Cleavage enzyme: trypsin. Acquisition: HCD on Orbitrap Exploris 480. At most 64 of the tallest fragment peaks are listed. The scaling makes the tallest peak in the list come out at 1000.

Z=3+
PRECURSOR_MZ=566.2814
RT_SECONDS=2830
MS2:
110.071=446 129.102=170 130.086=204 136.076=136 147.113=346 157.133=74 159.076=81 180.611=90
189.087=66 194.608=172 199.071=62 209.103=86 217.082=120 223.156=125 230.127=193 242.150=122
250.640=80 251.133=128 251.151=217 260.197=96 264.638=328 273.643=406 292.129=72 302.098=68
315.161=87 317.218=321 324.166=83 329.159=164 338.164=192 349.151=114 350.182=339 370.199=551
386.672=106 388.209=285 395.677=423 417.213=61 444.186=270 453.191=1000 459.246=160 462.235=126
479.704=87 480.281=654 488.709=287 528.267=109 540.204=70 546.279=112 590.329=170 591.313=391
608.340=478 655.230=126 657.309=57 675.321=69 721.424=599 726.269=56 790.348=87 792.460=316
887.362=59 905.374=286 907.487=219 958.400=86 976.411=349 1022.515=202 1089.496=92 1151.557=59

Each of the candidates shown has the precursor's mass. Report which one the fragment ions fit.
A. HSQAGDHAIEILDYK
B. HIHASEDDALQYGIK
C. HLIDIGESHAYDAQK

B, that is, HIHASEDDALQYGIK.

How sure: very high, 99%
Annotated peaks: 110.071 imm(H) | 129.102 y1-18 | 130.086 y1-17 | 136.076 imm(Y) | 147.113 y1 | 159.076 internal-AS | 189.087 internal-SE-28 | 194.608 b3^2+ | 199.071 internal-SE-18 | 209.103 internal-HA | 217.082 internal-SE | 223.156 a2 | 230.127 b4^2+ | 242.150 internal-LQ | 251.151 b2 | 260.197 y2 | 264.638 b5-18^2+ | 273.643 b5^2+ | 292.129 internal-QY | 302.098 internal-DDA | 317.218 y3 | 329.159 b6-18^2+ | 338.164 b6^2+ | 349.151 internal-QYG | 370.199 b3-18 | 386.672 b7-18^2+ | 388.209 b3 | 395.677 b7^2+ | 444.186 b8-18^2+ | 453.191 b8^2+ | 459.246 b4 | 462.235 internal-LQYG | 479.704 b9-18^2+ | 480.281 y4 | 488.709 b9^2+ | 528.267 b5-18 | 546.279 b5 | 591.313 y5-17 | 608.340 y5 | 657.309 b6-18 | 675.321 b6 | 721.424 y6 | 790.348 b7 | 792.460 y7 | 887.362 b8-18 | 905.374 b8 | 907.487 y8 | 958.400 b9-18 | 976.411 b9 | 1022.515 y9 | 1089.496 b10 | 1151.557 y10